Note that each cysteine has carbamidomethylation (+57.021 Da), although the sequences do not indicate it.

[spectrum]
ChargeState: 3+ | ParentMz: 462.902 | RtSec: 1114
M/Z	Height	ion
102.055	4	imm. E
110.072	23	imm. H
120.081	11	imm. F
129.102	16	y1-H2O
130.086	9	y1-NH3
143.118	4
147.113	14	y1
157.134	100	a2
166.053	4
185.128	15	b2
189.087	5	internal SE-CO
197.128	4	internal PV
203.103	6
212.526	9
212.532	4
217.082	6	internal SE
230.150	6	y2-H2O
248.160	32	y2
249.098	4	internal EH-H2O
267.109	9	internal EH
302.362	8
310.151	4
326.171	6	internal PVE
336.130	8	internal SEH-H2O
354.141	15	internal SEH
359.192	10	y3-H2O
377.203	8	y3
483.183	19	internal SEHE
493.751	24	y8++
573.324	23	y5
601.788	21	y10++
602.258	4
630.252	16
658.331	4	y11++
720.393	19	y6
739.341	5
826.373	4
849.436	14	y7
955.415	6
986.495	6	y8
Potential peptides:
  AISEHEFPVETK	0.99
Formula: C62H95N15O21
Theoretical neutral mass: 1385.6827 Da
Explained intensity: 85%
Observed mass: 1385.684 Da

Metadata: Origin (species): Legionella pneumophila. The proteins underwent trypsin digestion. The fragmentation method was HCD, and the measurements were made on Q Exactive.